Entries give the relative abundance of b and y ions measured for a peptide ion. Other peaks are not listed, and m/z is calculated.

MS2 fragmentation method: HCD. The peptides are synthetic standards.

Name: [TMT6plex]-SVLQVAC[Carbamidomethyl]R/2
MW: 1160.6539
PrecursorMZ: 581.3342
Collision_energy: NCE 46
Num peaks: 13
175.119 100 y1
317.202 37 b1
335.150 8 y2
406.187 10 y3
416.271 63 b2
505.255 6 y4
529.355 62 b3
633.314 8 y5
657.413 62 b4
746.398 9 y6
756.482 7 b5
827.519 2 b6
845.466 6 y7

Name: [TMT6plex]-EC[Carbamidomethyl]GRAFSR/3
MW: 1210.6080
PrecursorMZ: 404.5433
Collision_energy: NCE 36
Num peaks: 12
175.119 100 y1
262.151 14 y2
347.193 6 y6(2+)
359.213 15 b1
366.687 13 b4(2+)
402.205 5 b5(2+)
409.219 23 y3
427.208 21 y7(2+)
475.739 4 b6(2+)
480.257 33 y4
519.243 15 b2
576.265 9 b3

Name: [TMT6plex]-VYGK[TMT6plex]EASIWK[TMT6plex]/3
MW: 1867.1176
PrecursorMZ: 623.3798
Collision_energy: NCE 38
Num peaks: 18
329.239 58 b1
376.276 100 y1
453.794 11 b4(2+)
492.302 15 b2
518.316 39 b5(2+)
549.323 6 b3
553.834 36 b6(2+)
562.355 61 y2
597.350 67 b7(2+)
653.892 35 b8(2+)
660.408 7 y7(2+)
675.439 16 y3
688.919 28 y8(2+)
746.932 13 b9(2+)
762.471 24 y4
770.450 83 y9(2+)
833.508 24 y5
962.551 12 y6

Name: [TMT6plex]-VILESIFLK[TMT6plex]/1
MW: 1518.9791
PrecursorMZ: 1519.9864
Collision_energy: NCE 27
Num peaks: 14
376.276 49 y1
442.323 11 b2
489.360 26 y2
636.428 68 y3
684.449 29 b4
749.512 18 y4
771.481 33 b5
836.544 46 y5
884.565 70 b6
965.587 16 y6
1031.634 49 b7
1078.671 20 y7
1144.718 100 b8
1191.755 21 y8

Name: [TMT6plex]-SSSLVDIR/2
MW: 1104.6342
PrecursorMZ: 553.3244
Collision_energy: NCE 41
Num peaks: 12
175.119 57 y1
288.203 100 y2
317.202 8 b1
403.230 4 y3
404.234 7 b2
491.266 26 b3
604.350 32 b4
615.382 2 y5
702.414 4 y6
703.419 11 b5
789.446 4 y7
818.446 48 b6

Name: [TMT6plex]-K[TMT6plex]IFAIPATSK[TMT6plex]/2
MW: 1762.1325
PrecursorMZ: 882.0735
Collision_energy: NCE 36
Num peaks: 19
376.276 16 y1
463.308 15 y2
516.354 6 b5(2+)
564.355 13 y3
587.428 47 b1
600.399 2 b7(2+)
635.393 3 y4
700.512 21 b2
732.445 100 y5
845.529 14 y6
847.581 30 b3
916.567 11 y7
918.618 67 b4
1031.702 69 b5
1063.635 17 y8
1176.719 14 y9
1199.792 5 b7
1300.839 4 b8
1387.871 2 b9

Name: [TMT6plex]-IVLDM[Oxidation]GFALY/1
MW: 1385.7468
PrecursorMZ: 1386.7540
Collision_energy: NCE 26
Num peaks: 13
343.254 10 b1
442.323 21 b2
555.407 22 b3
670.434 70 b4
717.328 1 y6
817.469 19 b5
832.355 1 y7
874.491 12 b6
945.439 2 y8
1021.559 44 b7
1044.507 4 y9
1092.596 65 b8
1205.680 100 b9

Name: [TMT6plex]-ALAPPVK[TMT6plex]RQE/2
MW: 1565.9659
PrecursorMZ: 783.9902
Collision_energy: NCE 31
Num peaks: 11
301.207 27 b1
414.291 39 b2
485.328 100 b3
541.830 29 y7(2+)
577.348 5 y8(2+)
633.890 7 y9(2+)
646.434 16 b8(2+)
985.599 6 y6
1082.652 76 y7
1153.689 20 y8
1266.773 10 y9